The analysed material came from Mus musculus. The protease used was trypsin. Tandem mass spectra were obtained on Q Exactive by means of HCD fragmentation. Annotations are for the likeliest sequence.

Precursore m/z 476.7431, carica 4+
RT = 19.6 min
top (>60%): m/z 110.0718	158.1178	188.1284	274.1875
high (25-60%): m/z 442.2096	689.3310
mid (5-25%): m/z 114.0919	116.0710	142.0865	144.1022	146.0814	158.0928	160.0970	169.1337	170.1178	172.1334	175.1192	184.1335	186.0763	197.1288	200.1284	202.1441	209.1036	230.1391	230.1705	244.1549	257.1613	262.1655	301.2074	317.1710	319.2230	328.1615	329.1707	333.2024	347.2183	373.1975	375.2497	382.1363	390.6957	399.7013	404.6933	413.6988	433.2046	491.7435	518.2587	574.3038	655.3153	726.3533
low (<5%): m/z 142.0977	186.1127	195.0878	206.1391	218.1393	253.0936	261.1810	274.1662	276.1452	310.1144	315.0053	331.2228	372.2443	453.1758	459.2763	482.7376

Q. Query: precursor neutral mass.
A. The neutral mass is 1902.943 Da, from (m/z − 1.00728) × 4.

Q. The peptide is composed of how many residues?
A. Number of residues: 16.

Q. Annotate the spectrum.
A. 175.1192 -> y1 +R, 274.1875 -> y2 +V, 518.2587 -> y4 +ED, 655.3153 -> y5 +H, 328.1615 -> y5(2+), 726.3533 -> y6 +A, 301.2074 -> b1 +[TMT6plex]-A, 372.2443 -> b2 +A, 459.2763 -> b3 +S, 574.3038 -> b4 +D, 689.3310 -> b5 +D, 413.6988 -> b6(2+) +H, 442.2096 -> b7(2+) +G, 491.7435 -> b8(2+) +V, 158.0928 -> y1-NH3, 257.1613 -> y2-NH3, 404.6933 -> b6-H2O(2+), 433.2046 -> b7-H2O(2+), 482.7376 -> b8-H2O(2+), 169.1337 -> internal VP-CO, 195.0878 -> internal HG, 197.1288 -> internal VP, 209.1036 -> internal AH, 253.0936 -> internal DH, 310.1144 -> internal DHG, 382.1363 -> internal HED, 453.1758 -> internal AHED, 110.0718 -> imm H, 230.1705 -> whole tag

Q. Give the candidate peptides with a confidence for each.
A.
1) [TMT6plex]-AASDDHGVPVAHEDVR, probability 99%

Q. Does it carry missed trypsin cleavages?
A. None present.